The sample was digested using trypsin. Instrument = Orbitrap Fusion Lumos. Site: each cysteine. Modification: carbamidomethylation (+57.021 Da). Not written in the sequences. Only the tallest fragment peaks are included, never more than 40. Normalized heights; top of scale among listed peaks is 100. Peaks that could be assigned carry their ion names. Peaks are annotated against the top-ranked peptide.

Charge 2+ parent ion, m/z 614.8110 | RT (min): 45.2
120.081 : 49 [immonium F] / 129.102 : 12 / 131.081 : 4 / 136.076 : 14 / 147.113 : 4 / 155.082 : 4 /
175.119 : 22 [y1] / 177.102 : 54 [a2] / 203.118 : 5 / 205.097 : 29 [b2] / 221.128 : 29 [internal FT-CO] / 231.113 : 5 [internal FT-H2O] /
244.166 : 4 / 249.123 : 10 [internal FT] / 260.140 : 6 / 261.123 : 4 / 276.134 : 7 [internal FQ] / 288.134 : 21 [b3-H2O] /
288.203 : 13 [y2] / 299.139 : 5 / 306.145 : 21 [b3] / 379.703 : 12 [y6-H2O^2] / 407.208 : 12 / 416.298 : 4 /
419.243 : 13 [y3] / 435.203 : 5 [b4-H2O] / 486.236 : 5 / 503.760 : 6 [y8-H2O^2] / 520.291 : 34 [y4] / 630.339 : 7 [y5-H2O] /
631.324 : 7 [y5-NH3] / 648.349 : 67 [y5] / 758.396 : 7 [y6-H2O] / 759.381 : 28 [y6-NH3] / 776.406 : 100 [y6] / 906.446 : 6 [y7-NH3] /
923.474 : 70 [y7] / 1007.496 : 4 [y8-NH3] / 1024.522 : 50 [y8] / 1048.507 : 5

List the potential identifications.
GFTFQQTMIR 0.99